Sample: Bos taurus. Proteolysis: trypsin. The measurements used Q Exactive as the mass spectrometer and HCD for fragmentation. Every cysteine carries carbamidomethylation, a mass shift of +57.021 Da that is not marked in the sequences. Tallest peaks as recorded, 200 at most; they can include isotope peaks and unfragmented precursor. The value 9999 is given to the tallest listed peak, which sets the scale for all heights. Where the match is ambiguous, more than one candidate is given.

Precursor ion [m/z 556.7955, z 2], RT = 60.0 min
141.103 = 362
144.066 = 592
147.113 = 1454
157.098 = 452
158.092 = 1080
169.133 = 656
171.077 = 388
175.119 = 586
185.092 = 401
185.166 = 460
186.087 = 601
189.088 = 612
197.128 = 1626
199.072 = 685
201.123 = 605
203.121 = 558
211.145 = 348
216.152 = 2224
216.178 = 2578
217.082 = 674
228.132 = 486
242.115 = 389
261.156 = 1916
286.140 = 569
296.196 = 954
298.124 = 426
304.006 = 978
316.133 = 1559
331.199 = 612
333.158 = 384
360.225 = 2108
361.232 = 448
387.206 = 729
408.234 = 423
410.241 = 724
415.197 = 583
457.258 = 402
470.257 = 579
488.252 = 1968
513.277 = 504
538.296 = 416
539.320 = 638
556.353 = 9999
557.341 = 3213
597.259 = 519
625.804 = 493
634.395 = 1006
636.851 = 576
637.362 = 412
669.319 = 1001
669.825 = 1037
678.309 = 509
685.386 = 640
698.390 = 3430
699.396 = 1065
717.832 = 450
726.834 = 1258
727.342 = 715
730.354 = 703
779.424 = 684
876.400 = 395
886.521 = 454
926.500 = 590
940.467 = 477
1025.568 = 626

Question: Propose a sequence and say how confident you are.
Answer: SPMVPLPM[Oxidation]PK [almost certain, 99%]

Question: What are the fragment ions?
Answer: 698.390 y6, 488.252 y4, 316.133 b3, 147.113 y1, 699.396 y6 13C, 634.395 y6-CH4SO, 387.206 a4, 1025.568 y9, 415.197 b4, 513.277 y9²⁺, 157.098 a2, 298.124 b3-H2O, 185.092 b2

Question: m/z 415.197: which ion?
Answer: That's b4 at m/z 415.197, in other words the first 4 residues (SPMV), charge 1+.